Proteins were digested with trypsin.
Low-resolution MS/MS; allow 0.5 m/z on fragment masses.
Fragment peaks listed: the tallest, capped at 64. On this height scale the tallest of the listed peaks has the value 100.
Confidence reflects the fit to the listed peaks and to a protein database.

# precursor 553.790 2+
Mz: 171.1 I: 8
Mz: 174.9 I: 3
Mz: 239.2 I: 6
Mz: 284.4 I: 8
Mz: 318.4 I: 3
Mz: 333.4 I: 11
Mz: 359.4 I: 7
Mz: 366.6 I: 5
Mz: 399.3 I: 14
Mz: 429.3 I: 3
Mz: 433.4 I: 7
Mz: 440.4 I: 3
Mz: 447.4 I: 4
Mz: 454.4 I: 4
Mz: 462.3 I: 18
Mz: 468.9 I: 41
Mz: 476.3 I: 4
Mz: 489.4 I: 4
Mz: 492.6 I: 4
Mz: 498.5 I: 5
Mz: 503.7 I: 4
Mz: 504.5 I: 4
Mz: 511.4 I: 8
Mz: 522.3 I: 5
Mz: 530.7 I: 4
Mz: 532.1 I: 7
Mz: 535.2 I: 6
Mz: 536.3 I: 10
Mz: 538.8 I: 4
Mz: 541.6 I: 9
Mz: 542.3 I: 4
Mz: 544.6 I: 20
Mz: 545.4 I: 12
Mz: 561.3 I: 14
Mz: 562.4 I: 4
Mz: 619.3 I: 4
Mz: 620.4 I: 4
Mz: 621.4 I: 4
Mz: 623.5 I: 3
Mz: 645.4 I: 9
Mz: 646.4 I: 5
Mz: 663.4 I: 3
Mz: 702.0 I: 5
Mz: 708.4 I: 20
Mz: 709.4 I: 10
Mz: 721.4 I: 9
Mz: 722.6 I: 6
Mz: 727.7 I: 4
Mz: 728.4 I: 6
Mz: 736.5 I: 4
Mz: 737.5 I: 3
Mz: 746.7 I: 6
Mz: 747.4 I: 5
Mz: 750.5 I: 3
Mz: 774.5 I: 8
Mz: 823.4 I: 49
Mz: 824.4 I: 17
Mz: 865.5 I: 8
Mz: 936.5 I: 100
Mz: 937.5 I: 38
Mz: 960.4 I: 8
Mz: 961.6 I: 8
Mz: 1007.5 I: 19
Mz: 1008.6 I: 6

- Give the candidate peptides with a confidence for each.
  VALDFVEGEK (0.99)

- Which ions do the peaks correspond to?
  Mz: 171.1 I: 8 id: b(2)
Mz: 174.9 I: 3 id: ?
Mz: 239.2 I: 6 id: ?
Mz: 284.4 I: 8 id: b(3)
Mz: 318.4 I: 3 id: ?
Mz: 333.4 I: 11 id: y(3)
Mz: 359.4 I: 7 id: ?
Mz: 366.6 I: 5 id: ?
Mz: 399.3 I: 14 id: b(4)
Mz: 429.3 I: 3 id: ?
Mz: 433.4 I: 7 id: ?
Mz: 440.4 I: 3 id: ?
Mz: 447.4 I: 4 id: ?
Mz: 454.4 I: 4 id: ?
Mz: 462.3 I: 18 id: y(4)
Mz: 468.9 I: 41 id: y(8)++
Mz: 476.3 I: 4 id: ?
Mz: 489.4 I: 4 id: ?
Mz: 492.6 I: 4 id: ?
Mz: 498.5 I: 5 id: ?
Mz: 503.7 I: 4 id: ?
Mz: 504.5 I: 4 id: ?
Mz: 511.4 I: 8 id: ?
Mz: 522.3 I: 5 id: ?
Mz: 530.7 I: 4 id: ?
Mz: 532.1 I: 7 id: ?
Mz: 535.2 I: 6 id: ?
Mz: 536.3 I: 10 id: ?
Mz: 538.8 I: 4 id: ?
Mz: 541.6 I: 9 id: ?
Mz: 542.3 I: 4 id: ?
Mz: 544.6 I: 20 id: ?
Mz: 545.4 I: 12 id: ?
Mz: 561.3 I: 14 id: y(5)
Mz: 562.4 I: 4 id: y(5) isotope
Mz: 619.3 I: 4 id: ?
Mz: 620.4 I: 4 id: ?
Mz: 621.4 I: 4 id: ?
Mz: 623.5 I: 3 id: ?
Mz: 645.4 I: 9 id: b(6)
Mz: 646.4 I: 5 id: ?
Mz: 663.4 I: 3 id: ?
Mz: 702.0 I: 5 id: ?
Mz: 708.4 I: 20 id: y(6)
Mz: 709.4 I: 10 id: y(6) isotope
Mz: 721.4 I: 9 id: ?
Mz: 722.6 I: 6 id: ?
Mz: 727.7 I: 4 id: ?
Mz: 728.4 I: 6 id: ?
Mz: 736.5 I: 4 id: ?
Mz: 737.5 I: 3 id: ?
Mz: 746.7 I: 6 id: ?
Mz: 747.4 I: 5 id: ?
Mz: 750.5 I: 3 id: ?
Mz: 774.5 I: 8 id: b(7)
Mz: 823.4 I: 49 id: y(7)
Mz: 824.4 I: 17 id: y(7) isotope
Mz: 865.5 I: 8 id: ?
Mz: 936.5 I: 100 id: y(8)
Mz: 937.5 I: 38 id: y(8) isotope
Mz: 960.4 I: 8 id: b(9)
Mz: 961.6 I: 8 id: ?
Mz: 1007.5 I: 19 id: y(9)
Mz: 1008.6 I: 6 id: y(9) isotope